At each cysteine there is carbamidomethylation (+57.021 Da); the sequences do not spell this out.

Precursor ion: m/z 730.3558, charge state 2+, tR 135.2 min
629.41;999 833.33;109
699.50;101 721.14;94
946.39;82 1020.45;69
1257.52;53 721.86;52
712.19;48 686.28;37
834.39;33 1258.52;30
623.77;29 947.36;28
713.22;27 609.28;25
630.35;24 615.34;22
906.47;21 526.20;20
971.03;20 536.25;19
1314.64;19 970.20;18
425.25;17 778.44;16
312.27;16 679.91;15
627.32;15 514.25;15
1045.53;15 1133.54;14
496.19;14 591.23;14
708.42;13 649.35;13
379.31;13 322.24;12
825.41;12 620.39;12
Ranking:
1) TTPDVIFCFGFR (99%)
Molecular formula: C68H98N16O18S
Annotation:
629.41;999 [y10²⁺] 833.33;109 [y6]
699.50;101 [n/a] 721.14;94 [parent-H2O²⁺]
946.39;82 [y7] 1020.45;69 [n/a]
1257.52;53 [n/a] 721.86;52 [n/a]
712.19;48 [n/a] 686.28;37 [y5]
834.39;33 [y6 iso1] 1258.52;30 [n/a]
623.77;29 [n/a] 947.36;28 [y7 iso1]
713.22;27 [n/a] 609.28;25 [b6-H2O]
630.35;24 [n/a] 615.34;22 [n/a]
906.47;21 [a8] 526.20;20 [y4]
971.03;20 [n/a] 536.25;19 [n/a]
1314.64;19 [n/a] 970.20;18 [n/a]
425.25;17 [n/a] 778.44;16 [n/a]
312.27;16 [n/a] 679.91;15 [n/a]
627.32;15 [b6] 514.25;15 [n/a]
1045.53;15 [n/a] 1133.54;14 [n/a]
496.19;14 [b5-H2O] 591.23;14 [n/a]
708.42;13 [n/a] 649.35;13 [n/a]
379.31;13 [n/a] 322.24;12 [n/a]
825.41;12 [n/a] 620.39;12 [n/a]

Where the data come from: The analysed material came from Magallana gigas. Experimental condition: material: gill mitochondria; extract: phosphoprotein-enriched mitochondrial proteins. The digesting enzyme was trypsin. The peptide ions were fragmented by CID. Expect fragment mass errors of up to 0.5 m/z.